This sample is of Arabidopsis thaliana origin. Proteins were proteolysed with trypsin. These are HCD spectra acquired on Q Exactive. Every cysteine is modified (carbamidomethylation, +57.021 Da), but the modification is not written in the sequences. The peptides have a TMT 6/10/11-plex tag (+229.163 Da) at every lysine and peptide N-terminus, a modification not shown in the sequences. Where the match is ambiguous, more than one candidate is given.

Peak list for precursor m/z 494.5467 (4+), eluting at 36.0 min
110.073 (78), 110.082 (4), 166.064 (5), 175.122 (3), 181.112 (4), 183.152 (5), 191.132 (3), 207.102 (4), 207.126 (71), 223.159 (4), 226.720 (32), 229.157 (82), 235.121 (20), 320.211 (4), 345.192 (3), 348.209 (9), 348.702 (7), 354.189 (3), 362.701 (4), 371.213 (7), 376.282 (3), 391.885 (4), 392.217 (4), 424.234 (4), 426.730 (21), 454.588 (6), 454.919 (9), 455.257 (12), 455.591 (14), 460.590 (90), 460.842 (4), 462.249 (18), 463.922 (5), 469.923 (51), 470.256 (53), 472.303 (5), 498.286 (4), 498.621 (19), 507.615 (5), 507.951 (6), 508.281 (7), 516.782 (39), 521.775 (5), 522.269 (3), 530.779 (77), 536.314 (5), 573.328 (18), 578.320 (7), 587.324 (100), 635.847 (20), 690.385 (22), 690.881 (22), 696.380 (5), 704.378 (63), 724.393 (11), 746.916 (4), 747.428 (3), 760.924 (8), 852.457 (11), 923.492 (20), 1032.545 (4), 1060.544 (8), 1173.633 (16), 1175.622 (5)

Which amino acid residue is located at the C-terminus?
The residue is leucine or isoleucine (L/I).

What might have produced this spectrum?
LEDHQAHLPHLILPL, 99%

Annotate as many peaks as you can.
110.073	imm H
207.126	PH-CO internal
229.157	y2
235.121	PH internal
348.209	HLP internal
354.189	b7 3+
362.701	b4 2+
391.885	b8 3+
392.217	b8 3+ iso1
424.234	b9 3+
426.730	b5 2+
462.249	b6 2+
469.923	b10 3+
470.256	b10 3+ iso1
472.303	b2
507.615	b11 3+
507.951	b11 3+ iso1
508.281	b11 3+ iso2
521.775	b7-H2O 2+
522.269	b7-NH3 2+
530.779	b7 2+
578.320	b8-H2O 2+
587.324	b3
635.847	b9 2+
704.378	b10 2+
724.393	b4
760.924	b11 2+
852.457	b5
923.492	b6
1032.545	a7
1060.544	b7
1173.633	b8

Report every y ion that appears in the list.
y2.

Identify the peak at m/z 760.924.
m/z 760.924 is due to b11 2+, that is, the first 11 residues (LEDHQAHLPHL), charge 2+.